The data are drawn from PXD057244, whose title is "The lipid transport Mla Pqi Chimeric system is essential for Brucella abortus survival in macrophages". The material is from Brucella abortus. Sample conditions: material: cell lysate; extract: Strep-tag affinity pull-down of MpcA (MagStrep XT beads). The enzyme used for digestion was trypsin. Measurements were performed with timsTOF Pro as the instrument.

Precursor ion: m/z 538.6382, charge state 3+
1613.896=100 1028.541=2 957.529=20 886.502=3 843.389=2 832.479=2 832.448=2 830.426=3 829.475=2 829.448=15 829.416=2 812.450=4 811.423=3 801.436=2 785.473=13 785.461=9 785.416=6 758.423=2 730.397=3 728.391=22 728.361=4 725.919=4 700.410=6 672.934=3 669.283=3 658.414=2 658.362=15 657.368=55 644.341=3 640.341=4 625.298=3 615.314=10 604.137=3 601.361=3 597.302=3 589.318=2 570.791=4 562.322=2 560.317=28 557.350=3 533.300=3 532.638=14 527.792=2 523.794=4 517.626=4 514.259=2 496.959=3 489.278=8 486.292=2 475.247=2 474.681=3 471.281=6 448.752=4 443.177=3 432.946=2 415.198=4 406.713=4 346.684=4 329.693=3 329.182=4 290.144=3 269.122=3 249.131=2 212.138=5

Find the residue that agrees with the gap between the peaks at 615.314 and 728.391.
The gap equals 113.077 and corresponds to leucine or isoleucine (L/I), which has a residue mass of 113.084.

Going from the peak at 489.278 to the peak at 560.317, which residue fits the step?
The interval measures 71.039 and matches alanine (A), residue mass 71.037.

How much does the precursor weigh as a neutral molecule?
1612.893 Da, which is the difference m/z − 1.00728 multiplied by 3.

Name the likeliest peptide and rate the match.
EREVTLTKPAGSLGR (prob. 99%)

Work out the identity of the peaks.
precursor at 1613.896 | y(7) at 657.368 | y(6) at 560.317 | b(6) at 728.391 | b(8) at 957.529 | b(7) at 829.448 | precursor-18^3 at 532.638 | b(5) at 615.314 | y(8) at 785.461 | y(5) at 489.278 | y(7)^2 at 329.182 | b(3) at 415.198 | b(7)-17^2 at 406.713 | y(7)-17 at 640.341 | b(2)-17 at 269.122 | b(7)-18 at 811.423 | y(9) at 886.502 | b(5)-18 at 597.302 | b(9)^2 at 527.792 | b(4) at 514.259

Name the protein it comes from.
Nicotinate-nucleotide--dimethylbenzimidazole phosphoribosyltransferase (cobT, Q57DN9), residues 31 to 45.